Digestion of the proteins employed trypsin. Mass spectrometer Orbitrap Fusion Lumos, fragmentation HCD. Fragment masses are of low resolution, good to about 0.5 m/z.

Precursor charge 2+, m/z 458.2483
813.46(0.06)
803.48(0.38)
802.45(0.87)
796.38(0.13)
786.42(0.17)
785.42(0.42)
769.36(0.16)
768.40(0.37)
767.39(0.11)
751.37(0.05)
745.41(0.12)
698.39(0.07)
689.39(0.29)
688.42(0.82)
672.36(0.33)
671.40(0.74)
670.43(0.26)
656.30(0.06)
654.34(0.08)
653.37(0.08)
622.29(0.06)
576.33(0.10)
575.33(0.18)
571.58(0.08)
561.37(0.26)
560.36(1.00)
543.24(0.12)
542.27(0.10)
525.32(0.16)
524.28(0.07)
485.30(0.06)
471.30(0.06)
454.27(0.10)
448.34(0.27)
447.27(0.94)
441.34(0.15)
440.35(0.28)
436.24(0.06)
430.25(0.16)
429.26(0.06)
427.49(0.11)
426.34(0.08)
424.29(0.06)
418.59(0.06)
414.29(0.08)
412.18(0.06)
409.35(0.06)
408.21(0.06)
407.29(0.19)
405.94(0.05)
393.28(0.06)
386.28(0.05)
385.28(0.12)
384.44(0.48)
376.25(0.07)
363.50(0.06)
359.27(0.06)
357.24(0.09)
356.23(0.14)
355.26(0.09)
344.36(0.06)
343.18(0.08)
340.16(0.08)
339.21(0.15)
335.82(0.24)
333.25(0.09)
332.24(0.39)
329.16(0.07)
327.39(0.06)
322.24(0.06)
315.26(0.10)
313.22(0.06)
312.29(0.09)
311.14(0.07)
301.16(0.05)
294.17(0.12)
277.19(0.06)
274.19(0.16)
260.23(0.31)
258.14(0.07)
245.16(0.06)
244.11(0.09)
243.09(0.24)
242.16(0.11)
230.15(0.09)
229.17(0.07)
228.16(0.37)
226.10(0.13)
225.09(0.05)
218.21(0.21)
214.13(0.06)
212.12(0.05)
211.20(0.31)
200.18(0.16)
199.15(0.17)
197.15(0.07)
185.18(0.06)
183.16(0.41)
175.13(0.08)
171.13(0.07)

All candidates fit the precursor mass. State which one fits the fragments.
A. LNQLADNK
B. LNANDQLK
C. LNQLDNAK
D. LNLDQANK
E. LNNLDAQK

LNQLDNAK, candidate C. Tally of matched b and y ions: 9 for A, 7 for B, 11 for C, 8 for D and 5 for E.

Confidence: 99%
Interpreted peaks:
- b2-NH3, 211.20
- y2, 218.21
- b2, 228.16
- y3-NH3, 315.26
- y3, 332.24
- b3-NH3, 339.21
- b3, 356.23
- y4-H2O, 429.26
- y4-NH3, 430.25
- y4, 447.27
- y4 iso1, 448.34
- y5, 560.36
- y5 iso1, 561.37
- y6-H2O or a6, 670.43
- y6, 688.42
- y6 iso1, 689.39
- b6, 698.39
- b7-H2O, 751.37
- y7, 802.45
- y7 iso1, 803.48